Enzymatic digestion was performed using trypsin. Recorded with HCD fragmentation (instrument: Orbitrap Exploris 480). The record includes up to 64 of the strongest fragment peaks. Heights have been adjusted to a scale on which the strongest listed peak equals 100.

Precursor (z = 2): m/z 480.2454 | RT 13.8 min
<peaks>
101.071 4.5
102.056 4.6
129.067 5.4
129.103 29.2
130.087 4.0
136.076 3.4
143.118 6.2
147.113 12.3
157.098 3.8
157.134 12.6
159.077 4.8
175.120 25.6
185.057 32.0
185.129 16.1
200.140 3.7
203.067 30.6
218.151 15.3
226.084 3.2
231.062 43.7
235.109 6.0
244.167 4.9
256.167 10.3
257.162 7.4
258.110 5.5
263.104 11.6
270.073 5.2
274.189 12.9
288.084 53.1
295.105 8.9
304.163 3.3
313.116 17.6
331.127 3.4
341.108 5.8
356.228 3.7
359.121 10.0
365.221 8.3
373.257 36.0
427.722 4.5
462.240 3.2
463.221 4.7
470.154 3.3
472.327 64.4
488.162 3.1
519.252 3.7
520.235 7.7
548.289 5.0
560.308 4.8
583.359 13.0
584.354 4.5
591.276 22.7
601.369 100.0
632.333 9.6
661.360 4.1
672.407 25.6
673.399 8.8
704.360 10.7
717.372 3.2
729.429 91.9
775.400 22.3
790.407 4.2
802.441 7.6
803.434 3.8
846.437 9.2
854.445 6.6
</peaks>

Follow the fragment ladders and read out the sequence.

Converting the precursor at m/z 480.2454 (2+) to neutral mass gives 958.476 Da.

Here is the y series, read from the C-terminus and starting from water plus a proton (19.018):
y1 175.120: +156.102 = R
y2 274.189: +99.069 = V
y3 373.257: +99.068 = V
y4 472.327: +99.070 = V
y5 601.369: +129.042 = E
y6 672.407: +71.038 = A
y7 729.429: +57.022 = G
Spacing between the final y ion and MH+: 230.05 = perhaps D + D

b-ion ladder, read starting at the N-terminus, from a single proton (1.007):
b2 231.062: +230.055 = perhaps D + D
b3 288.084: +57.022 = G
b4 359.121: +71.037 = A
b5 488.162: +129.041 = E

Together the steps give (230.055 Da)GAEVVVR, with each open stretch written as its mass.

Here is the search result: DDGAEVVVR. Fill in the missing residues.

- DD: calculated 230.054, observed 230.055
Total: 958.472 Da calculated, 958.476 Da from the precursor.

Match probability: 99%
Fragment assignments:
* 175.120 = y1
* 274.189 = y2
* 373.257 = y3
* 472.327 = y4
* 601.369 = y5
* 672.407 = y6
* 729.429 = y7
* 365.221 = y7^2+
* 231.062 = b2
* 288.084 = b3
* 359.121 = b4
* 488.162 = b5
* 257.162 = y2-NH3
* 356.228 = y3-NH3
* 583.359 = y5-H2O
* 270.073 = b3-H2O
* 341.108 = b4-H2O
* 470.154 = b5-H2O
* 203.067 = a2
* 331.127 = a4
* 101.071 = int(GA-CO)
* 129.067 = int(GA)
* 258.110 = int(GAE)
* 102.056 = imm(E)
Probably mixed in: LAALASEER, charge 2, m/z 480.27; its peaks: b2 185.129, b3 256.167, y2 304.163, y4 520.235, y5 591.276, y6 704.360, y7 775.400, y8 846.437